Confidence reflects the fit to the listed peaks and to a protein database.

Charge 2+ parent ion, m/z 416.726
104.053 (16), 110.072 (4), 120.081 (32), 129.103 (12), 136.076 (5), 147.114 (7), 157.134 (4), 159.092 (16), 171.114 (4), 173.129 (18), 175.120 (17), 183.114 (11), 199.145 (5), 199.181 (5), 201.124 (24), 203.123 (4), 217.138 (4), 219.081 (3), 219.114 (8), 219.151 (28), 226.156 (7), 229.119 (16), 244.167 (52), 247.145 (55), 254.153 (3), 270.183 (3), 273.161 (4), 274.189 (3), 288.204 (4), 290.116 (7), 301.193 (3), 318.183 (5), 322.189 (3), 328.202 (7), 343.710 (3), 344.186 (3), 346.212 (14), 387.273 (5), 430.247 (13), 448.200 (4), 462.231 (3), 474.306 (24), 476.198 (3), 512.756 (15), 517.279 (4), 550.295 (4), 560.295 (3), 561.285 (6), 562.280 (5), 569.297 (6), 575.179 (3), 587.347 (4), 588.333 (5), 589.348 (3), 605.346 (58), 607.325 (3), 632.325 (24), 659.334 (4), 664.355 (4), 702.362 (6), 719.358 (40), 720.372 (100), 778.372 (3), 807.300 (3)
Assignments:
M immonium: 104.053
y1-H2O: 129.103
y1: 147.114
W immonium: 159.092
a2: 173.129
b2-H2O: 183.114
b2: 201.124
y2-H2O: 226.156
y2: 244.167
b3-H2O: 254.153
internal SAM: 290.116
y3: 430.247
internal SAMW: 476.198
y4: 561.285
y5: 632.325
y6: 719.358
ID: LSAMWPK (near certain, 99%)
Modifications: none | Elemental formula: C39H61N9O9S | Calculated mass: 831.4313 Da | Intensity explained: 34% | Order not fixed by the main ion series: none

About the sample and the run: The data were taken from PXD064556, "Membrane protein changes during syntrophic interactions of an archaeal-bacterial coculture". The study covers Nitratidesulfovibrio vulgaris str. Hildenborough and Methanococcus maripaludis S2. The sample: material: whole cells; medium: CCMA medium, anaerobic, 37 °C; time: stationary phase. For digestion, trypsin was used. Setup: Orbitrap Exploris 480, HCD.